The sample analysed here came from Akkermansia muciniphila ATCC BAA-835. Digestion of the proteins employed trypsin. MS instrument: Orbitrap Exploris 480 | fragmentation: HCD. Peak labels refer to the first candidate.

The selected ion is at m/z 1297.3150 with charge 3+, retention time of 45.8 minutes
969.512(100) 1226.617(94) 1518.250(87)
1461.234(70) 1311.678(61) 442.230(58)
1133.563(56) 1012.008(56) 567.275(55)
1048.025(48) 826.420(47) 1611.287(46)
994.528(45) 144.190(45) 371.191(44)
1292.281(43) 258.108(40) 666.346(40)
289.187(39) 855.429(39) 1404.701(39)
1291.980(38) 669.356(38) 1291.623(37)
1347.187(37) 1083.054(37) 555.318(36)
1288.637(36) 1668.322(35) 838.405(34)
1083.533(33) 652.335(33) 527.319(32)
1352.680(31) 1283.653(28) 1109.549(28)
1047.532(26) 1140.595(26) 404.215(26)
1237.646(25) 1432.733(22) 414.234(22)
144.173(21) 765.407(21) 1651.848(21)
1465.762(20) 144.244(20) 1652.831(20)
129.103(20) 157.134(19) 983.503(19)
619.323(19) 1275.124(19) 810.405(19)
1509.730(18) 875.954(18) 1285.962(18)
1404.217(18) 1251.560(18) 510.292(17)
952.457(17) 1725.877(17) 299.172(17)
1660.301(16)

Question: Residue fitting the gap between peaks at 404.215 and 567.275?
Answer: The distance between the peaks is 163.060, which fits the residue mass of tyrosine (Y), 163.063.

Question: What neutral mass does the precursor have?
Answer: Using (m/z − 1.00728) × 3, the mass is 3888.923 Da.

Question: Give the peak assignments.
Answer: 289.19 is y3; 404.22 is y4; 567.28 is y5; 666.35 is y6; 765.41 is y7; 994.53 is y10; 1109.55 is y11; 1237.65 is y12; 619.32 is y12++; 1352.68 is y13; 1465.76 is y14; 1651.85 is y15; 826.42 is y15++; 875.95 is y16++; 983.50 is y19++; 1012.01 is y20++; 1047.53 is y21++; 1083.05 is y22++; 1133.56 is y23++; 1226.62 is y24++; 1311.68 is y26++; 1347.19 is y27++; 1404.22 is y28++; 1432.73 is y29++; 1461.23 is y30++; 1518.25 is y31++; 1611.29 is y32++; 1668.32 is y33++; 371.19 is b4; 442.23 is b5; 555.32 is b6; 669.36 is b7; 855.43 is b8; 1083.53 is b11; 129.10 is y1-H2O; 1509.73 is y31-NH3++; 652.34 is b7-NH3; 838.41 is b8-NH3; 952.46 is b9-NH3; 1251.56 is b13-NH3; 157.13 is a2; 414.23 is a5; 527.32 is a6; 1291.62 is p-NH3+++; 258.11 is int(GEA); 299.17 is int(ALN); 1048.03 is y21++ isotope

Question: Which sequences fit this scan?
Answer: ALGEALNWNGGNAGIWTAAGGSAVWLDKDGTAVVYDAAK (prob. 0.99)

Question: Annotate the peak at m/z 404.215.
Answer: For m/z 404.215, the assignment is y4: the last 4 residues (DAAK), charge 1+.

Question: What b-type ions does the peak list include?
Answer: b4, b5, b6, b7, b8 and b11.

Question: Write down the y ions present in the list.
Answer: y3, y4, y5, y6, y7, y10, y11, y12, y13, y14, y15, y16, y19, y20, y21, y22, y23, y24, y26, y27, y28, y29, y30, y31, y32 and y33.